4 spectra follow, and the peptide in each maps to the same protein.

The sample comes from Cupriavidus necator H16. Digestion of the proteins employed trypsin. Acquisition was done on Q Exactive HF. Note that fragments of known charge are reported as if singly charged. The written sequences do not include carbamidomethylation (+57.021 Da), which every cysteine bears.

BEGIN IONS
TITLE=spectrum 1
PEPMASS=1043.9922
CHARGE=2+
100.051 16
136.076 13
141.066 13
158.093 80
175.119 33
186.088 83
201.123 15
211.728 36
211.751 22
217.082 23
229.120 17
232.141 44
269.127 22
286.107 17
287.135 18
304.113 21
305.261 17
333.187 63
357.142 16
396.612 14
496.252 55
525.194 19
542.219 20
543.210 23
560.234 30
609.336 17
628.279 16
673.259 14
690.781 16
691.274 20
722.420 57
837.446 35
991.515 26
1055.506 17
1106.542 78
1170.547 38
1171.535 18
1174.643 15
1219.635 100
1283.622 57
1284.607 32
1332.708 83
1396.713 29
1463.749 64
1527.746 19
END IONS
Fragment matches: 175.12 = y1; 232.14 = y2; 333.19 = y3; 496.25 = y4; 609.34 = y5; 722.42 = y6; 837.45 = y7; 1170.55 = y10; 1283.62 = y11; 1396.71 = y12; 1527.75 = y13; 186.09 = b2; 287.14 = b3; 560.23 = b6; 691.27 = b7; 991.52 = y9-CH4SO; 1106.54 = y10-CH4SO; 1219.64 = y11-CH4SO; 1332.71 = y12-CH4SO; 1463.75 = y13-CH4SO; 269.13 = b3-H2O; 542.22 = b6-H2O; 543.21 = b6-NH3; 673.26 = b7-H2O; 158.09 = a2; 201.12 = int(ID-CO); 217.08 = int(TD); 229.12 = int(ID); 304.11 = int(TDS); 136.08 = imm Y
Candidate: NATDSAMIIDAM(+15.99)DLLYTGR (secure)

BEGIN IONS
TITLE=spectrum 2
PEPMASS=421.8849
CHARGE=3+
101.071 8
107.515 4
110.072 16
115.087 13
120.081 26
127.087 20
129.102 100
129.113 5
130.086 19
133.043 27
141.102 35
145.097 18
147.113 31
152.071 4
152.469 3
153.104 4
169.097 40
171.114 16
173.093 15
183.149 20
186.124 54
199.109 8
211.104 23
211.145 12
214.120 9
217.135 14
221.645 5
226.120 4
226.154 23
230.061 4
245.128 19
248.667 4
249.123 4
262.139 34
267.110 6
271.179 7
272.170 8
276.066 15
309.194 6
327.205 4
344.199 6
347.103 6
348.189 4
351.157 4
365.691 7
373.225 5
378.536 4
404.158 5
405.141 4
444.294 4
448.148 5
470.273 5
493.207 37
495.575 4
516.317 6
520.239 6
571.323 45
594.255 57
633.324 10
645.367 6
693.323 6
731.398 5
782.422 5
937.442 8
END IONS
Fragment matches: 147.11 = y1; 262.14 = y2; 493.21 = y4; 594.26 = y5; 693.32 = y6; 937.44 = y8; 199.11 = b2; 327.21 = b3; 571.32 = b5; 129.10 = y1-H2O; 130.09 = y1-NH3; 404.16 = y3-H2O; 405.14 = y3-NH3; 309.19 = b3-H2O; 171.11 = a2; 344.20 = int(PFV); 347.10 = int(ACD); 348.19 = int(FVT); 373.23 = int(KPF); 448.15 = int(TACD); 470.27 = int(PKPF); 120.08 = imm F; 133.04 = imm C(cam)
Candidate: TPKPFVTACDK (secure)

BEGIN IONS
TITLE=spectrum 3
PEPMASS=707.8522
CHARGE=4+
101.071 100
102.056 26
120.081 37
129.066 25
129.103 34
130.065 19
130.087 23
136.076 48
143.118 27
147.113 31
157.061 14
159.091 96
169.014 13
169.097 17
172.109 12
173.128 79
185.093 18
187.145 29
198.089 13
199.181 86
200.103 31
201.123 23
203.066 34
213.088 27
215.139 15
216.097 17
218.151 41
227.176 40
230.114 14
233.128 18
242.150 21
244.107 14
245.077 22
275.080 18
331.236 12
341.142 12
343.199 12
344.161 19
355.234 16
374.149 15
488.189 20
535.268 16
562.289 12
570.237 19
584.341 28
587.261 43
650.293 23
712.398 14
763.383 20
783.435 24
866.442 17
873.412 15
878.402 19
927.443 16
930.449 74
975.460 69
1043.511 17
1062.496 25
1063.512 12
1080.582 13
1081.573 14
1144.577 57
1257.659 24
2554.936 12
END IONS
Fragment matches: 147.11 = y1; 218.15 = y2; 331.24 = y3; 930.45 = y9; 1144.58 = y11; 1257.66 = y12; 227.18 = b2; 355.23 = b3; 584.34 = b6; 712.40 = b7; 783.44 = b8; 129.10 = y1-H2O; 130.09 = y1-NH3; 201.12 = y2-NH3; 1080.58 = y11-CH4SO; 199.18 = a2; 230.11 = int(SAA); 101.07 = imm Q; 102.06 = imm E; 159.09 = imm W
Candidate: LLQSAAQAVSDEDGWLTLGSM(+15.99)GNHIAK (secure)

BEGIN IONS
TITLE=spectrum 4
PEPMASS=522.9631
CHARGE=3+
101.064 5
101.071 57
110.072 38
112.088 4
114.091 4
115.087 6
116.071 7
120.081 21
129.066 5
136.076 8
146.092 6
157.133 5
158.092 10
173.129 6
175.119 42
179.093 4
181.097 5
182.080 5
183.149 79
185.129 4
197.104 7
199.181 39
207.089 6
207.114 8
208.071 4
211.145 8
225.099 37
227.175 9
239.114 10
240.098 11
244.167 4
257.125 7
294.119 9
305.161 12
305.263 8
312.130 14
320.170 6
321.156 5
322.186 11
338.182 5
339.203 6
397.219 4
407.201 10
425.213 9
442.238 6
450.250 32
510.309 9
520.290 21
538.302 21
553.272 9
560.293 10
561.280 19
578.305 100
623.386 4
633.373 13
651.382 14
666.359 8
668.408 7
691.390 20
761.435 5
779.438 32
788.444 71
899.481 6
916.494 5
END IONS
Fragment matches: 175.12 = y1; 322.19 = y2; 450.25 = y3; 578.31 = y4; 691.39 = y5; 788.44 = y6; 916.49 = y7; 227.18 = b2; 538.30 = b5; 651.38 = b6; 779.44 = b7; 158.09 = y1-NH3; 305.16 = y2-NH3; 560.29 = y4-H2O; 561.28 = y4-NH3; 899.48 = y7-NH3; 520.29 = b5-H2O; 633.37 = b6-H2O; 761.44 = b7-H2O; 199.18 = a2; 623.39 = a6; 183.15 = int(PI-CO); 197.10 = int(SH-CO); 207.09 = int(SH-H2O); 211.15 = int(PI); 225.10 = int(SH); 257.13 = int(QQ); 294.12 = int(SHS-H2O); 312.13 = int(SHS); 320.17 = int(LSH-H2O); 338.18 = int(LSH); 339.20 = int(IQP); 425.21 = int(LSHS); 101.07 = imm Q; 110.07 = imm H; 112.09 = imm R-NH3; 120.08 = imm F
Candidate: LLSHSIQPIQQFR (secure)

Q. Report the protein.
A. NYN domain-containing protein (H16_A3546, Q0K5W6).

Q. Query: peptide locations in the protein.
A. LLSHSIQPIQQFR (60-72), NATDSAMIIDAMDLLYTGR (78-96), TPKPFVTACDK (131-141), LLQSAAQAVSDEDGWLTLGSMGNHIAK (184-210).

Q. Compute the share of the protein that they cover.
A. Together they cover 70 out of 417 residues (17%).